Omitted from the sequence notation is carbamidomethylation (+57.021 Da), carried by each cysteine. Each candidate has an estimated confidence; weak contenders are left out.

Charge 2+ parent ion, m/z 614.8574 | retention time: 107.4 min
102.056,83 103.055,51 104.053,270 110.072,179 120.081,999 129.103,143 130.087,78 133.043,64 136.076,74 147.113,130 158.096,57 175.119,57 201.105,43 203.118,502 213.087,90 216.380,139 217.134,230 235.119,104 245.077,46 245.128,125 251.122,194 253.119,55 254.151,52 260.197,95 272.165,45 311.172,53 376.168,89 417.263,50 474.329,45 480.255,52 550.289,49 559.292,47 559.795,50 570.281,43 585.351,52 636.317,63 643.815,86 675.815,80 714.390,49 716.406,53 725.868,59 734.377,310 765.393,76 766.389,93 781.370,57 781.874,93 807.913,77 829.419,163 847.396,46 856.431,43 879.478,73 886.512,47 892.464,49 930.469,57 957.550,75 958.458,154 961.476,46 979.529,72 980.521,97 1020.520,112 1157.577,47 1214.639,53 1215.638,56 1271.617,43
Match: ASLAAVHLFTAK, probability 90%
Theoretical neutral mass: 1227.6976 Da
Error: +2.2 ppm
Matched intensity: 26%
Backbone bonds with an ion: 4 of 11
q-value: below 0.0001
Observed mass: 1227.700 Da
Residues whose order the peaks leave open: A1-L3, A5-V6, H7-A11
Peak labels: 110.072 Imm-H; 120.081 Imm-F; 129.103 y1-H2O; 130.087 y1-NH3; 147.113 y1; 254.151 b3-H2O; 716.406 y6; 886.512 y8; 957.550 y9
Probably co-isolated: MPFPVNHGASSEDTLLK, 3+, precursor 614.97. Ions: 260.197 y2; 376.168 b3; 474.329 y4; 892.464 y8; 1020.520 y10; 1157.577 y11; 1271.617 y12

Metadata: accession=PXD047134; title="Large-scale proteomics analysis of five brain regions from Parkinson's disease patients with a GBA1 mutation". The sample was prepared from Homo sapiens. Sample details: material: brain tissue; clinical group: idiopathic Parkinson's disease. Digest: trypsin. Note that the data were acquired on Q Exactive HF with HCD fragmentation.